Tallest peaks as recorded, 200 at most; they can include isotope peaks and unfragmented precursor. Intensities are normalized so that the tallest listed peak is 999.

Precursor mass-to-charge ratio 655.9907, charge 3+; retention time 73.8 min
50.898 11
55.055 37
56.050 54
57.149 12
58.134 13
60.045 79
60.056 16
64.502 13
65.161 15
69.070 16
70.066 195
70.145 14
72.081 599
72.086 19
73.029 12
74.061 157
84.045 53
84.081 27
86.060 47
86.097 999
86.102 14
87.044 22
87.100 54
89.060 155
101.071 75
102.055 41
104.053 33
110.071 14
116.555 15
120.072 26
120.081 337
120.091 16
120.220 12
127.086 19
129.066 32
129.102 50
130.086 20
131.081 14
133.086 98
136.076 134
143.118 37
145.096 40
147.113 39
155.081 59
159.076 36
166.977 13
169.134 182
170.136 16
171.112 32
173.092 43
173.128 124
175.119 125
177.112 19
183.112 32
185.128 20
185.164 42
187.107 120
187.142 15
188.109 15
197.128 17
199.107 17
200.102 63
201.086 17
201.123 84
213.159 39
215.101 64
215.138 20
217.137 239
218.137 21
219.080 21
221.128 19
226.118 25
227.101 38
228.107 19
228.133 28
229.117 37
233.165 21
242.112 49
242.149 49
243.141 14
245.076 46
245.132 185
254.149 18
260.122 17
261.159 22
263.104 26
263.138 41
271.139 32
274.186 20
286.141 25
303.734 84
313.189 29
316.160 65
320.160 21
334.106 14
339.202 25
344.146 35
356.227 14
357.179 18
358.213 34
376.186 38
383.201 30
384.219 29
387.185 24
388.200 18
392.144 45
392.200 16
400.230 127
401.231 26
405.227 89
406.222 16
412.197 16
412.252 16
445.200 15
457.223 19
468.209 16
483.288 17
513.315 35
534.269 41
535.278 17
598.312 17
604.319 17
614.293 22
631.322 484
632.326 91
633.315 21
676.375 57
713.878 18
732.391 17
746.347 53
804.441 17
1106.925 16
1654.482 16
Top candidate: LMLFDEVTASLDPEMVR (firm)
Molecular formula: C86H140N20O28S2
Theoretical neutral mass: 1964.9587 Da
Intensity explained: 62%
Bond coverage: 8 of 16
Measured neutral mass: 1964.950 Da
Interpreted peaks: 60.05 = imm S; 70.07 = imm P; 72.08 = imm V; 74.06 = imm T; 84.05 = imm E-H2O; 86.10 = imm L/I; 87.10 = imm L/I+i; 102.06 = imm E; 104.05 = imm M; 120.08 = imm F; 131.08 = int. AS-CO; 145.10 = int. TA-CO; 155.08 = int. TA-H2O; 159.08 = int. AS; 173.09 = int. TA; 173.13 = int. VT-CO; 175.12 = y1; 183.11 = int. VT-H2O; 199.11 = int. PE-CO; 201.12 = int. VT; 217.14 = a2; 227.10 = int. PE; 229.12 = int. EV; 233.17 = int. LF-CO; 242.11 = int. TAS-H2O; 245.08 = int. DE; 245.13 = b2; 260.12 = int. TAS; 261.16 = int. LF; 263.10 = int. FD; 274.19 = y2; 344.15 = int. DEV; 358.21 = b3; 376.19 = int. LFD; 387.19 = int. ASLD; 388.20 = y3-NH3; 392.14 = int. FDE; 392.20 = int. MLF; 405.23 = y3; 534.27 = y4; 614.29 = y5-NH3; 631.32 = y5; 632.33 = y5+i; 746.35 = y6

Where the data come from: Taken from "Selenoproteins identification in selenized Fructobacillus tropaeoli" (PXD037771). The sample is from Fructobacillus tropaeoli. Conditions of this sample: strain: CRL 2034; material: cell-free extract; medium: MRSf; time: 24 h growth; extract: size-exclusion chromatography selenium peak fraction, trypsin digest. Protease used: trypsin. Recorded with HCD fragmentation (instrument: Q Exactive HF).